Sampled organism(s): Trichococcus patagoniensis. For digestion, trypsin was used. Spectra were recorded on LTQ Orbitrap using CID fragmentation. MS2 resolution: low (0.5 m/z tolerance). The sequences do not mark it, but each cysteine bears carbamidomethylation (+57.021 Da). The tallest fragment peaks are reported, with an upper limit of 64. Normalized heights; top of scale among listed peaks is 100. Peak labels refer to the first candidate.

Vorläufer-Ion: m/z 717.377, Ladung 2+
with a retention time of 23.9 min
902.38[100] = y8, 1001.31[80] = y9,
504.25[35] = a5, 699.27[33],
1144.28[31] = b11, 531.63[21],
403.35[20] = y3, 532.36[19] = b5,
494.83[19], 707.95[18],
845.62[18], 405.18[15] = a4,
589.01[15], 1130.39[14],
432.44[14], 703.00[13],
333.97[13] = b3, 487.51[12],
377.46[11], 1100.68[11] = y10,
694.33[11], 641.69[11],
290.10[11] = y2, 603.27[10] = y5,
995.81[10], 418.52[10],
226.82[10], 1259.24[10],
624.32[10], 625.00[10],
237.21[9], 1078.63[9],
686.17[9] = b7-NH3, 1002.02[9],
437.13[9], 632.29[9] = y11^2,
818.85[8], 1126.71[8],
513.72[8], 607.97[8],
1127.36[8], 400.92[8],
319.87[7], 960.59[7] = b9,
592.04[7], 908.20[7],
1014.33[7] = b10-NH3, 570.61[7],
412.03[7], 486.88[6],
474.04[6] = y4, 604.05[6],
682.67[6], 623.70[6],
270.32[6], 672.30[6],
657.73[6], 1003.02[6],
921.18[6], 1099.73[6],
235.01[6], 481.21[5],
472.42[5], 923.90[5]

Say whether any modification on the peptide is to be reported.
No, there is none to report.

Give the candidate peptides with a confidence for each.
IGYVVGNQEAIDR (very strong)

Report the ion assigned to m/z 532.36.
m/z 532.36 is labelled b5, which refers to the first 5 residues (IGYVV), charge 1+.

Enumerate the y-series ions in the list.
y2, y3, y4, y5, y8, y9, y10 and y11.

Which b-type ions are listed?
b3, b5, b9 and b11.